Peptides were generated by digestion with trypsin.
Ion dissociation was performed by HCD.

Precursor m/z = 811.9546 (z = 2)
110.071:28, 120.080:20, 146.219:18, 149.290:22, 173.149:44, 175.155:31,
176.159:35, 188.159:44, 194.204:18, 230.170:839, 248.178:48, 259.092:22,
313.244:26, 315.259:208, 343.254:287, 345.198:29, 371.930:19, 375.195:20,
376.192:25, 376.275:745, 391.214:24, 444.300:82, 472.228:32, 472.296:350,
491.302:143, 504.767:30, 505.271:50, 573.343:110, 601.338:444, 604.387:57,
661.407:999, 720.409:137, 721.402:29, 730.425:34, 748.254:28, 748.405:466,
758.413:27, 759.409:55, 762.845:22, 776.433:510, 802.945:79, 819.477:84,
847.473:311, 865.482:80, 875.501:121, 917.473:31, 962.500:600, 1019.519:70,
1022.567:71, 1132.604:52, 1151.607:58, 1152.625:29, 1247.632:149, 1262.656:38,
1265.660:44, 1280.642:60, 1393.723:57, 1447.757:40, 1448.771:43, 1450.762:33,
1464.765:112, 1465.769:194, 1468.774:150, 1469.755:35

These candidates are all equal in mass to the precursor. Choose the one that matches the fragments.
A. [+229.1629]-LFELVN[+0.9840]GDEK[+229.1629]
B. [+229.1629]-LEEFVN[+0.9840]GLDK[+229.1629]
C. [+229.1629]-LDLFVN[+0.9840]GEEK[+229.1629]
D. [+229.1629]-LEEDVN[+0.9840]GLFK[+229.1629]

B. b and y ion matches: 4 for A, 18 for B, 4 for C and 8 for D.

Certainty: 99%
Interpreted peaks: y1 = 376.28; y2 = 491.30; y3 = 604.39; y4 = 661.41; y5 = 776.43; y6 = 875.50; y7 = 1022.57; y8 = 1151.61; y9 = 1280.64; b1 = 343.25; b2 = 472.30; b3 = 601.34; b4 = 748.41; b5 = 847.47; b6 = 962.50; b7 = 1019.52; b8 = 1132.60; b9 = 1247.63; y5-NH3 = 759.41; a1 = 315.26; a2 = 444.30; a3 = 573.34; a4 = 720.41; a5 = 819.48; precursor-H2O 2+ = 802.95; int(EE) = 259.09; immonium F = 120.08; cleaved tag = 230.17